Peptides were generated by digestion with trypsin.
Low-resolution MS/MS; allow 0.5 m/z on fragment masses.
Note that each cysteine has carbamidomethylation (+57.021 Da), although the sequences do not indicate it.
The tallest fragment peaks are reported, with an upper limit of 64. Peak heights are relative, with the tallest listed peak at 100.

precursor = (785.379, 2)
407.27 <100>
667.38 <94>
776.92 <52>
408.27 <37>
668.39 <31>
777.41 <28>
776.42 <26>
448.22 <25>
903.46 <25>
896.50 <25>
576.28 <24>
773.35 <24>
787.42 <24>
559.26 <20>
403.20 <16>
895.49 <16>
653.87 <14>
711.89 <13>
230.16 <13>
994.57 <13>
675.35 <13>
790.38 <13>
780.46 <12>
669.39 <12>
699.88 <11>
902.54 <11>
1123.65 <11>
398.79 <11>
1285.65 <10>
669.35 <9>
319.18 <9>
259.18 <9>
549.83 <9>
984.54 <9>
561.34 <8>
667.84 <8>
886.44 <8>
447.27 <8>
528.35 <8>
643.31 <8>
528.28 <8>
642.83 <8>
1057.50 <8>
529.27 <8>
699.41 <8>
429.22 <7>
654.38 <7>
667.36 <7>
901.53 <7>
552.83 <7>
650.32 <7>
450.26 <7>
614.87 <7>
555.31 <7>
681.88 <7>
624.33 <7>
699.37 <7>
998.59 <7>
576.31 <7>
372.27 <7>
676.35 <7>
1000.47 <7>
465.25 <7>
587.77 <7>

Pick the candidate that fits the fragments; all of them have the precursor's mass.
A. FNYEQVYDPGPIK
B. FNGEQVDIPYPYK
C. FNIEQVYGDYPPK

B fits best. Tally of matched b and y ions: 3 for A, 15 for B and 3 for C.

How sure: very strong, 99%
Matched peaks:
* 407.27 = y3+
* 667.38 = y5+
* 780.46 = y6+
* 895.49 = y7+
* 994.57 = y8+
* 711.89 = y12++
* 319.18 = b3+
* 448.22 = b4+
* 576.28 = b5+
* 675.35 = b6+
* 790.38 = b7+
* 903.46 = b8+
* 1000.47 = b9+
* 650.32 = y5-NH3+
* 552.83 = y9-H2O++
* 559.26 = b5-NH3+
* 773.35 = b7-NH3+
* 886.44 = b8-NH3+
* 776.42 = p-H2O++
* 408.27 = y3+ isotope
* 676.35 = b6+ isotope